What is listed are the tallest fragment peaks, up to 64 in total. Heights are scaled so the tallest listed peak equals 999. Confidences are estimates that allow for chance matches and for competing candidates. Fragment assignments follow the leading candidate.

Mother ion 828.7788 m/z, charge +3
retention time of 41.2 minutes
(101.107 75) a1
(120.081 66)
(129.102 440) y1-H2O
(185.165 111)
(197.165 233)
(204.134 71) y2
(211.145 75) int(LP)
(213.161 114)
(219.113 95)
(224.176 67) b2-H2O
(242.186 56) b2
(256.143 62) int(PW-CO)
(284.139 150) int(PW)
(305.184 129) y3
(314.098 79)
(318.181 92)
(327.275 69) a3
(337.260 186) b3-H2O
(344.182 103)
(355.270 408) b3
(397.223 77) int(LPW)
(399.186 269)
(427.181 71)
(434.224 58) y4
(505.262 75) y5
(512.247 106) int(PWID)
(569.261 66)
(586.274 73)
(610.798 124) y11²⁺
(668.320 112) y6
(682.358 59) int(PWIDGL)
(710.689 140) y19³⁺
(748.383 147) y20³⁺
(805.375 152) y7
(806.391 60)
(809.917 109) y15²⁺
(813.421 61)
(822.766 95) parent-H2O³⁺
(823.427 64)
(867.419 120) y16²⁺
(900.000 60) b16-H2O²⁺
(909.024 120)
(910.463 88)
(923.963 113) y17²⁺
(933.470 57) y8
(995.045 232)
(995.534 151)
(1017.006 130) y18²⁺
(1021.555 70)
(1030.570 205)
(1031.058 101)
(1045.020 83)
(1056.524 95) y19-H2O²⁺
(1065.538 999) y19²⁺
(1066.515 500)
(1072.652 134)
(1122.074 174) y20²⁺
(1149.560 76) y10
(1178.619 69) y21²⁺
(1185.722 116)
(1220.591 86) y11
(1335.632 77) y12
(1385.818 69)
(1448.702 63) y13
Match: KLLPWIDGLLDASEKHYAETGK
Confidence: 99%
Modified residues: none | Chemical formula: C114H178N28O34 | Precursor error: +3.4 ppm | Matched intensity: 60% | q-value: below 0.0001 | Protein: Fructose-bisphosphate aldolase (Celly_0650, F0RB83) | Location: 111-132 | Stretches of unproven order: G8-L9, S13-E14, G21-K22

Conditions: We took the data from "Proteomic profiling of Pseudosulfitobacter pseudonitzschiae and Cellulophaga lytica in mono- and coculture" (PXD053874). Species in the dataset: Cellulophaga lytica and Pseudosulfitobacter pseudonitzschiae. Experimental condition: material: cells from agar colonies; medium: RMAR agar (1.2% agar). Digestion enzyme: trypsin. Tandem mass spectra were obtained on Orbitrap Exploris 480 by means of HCD fragmentation.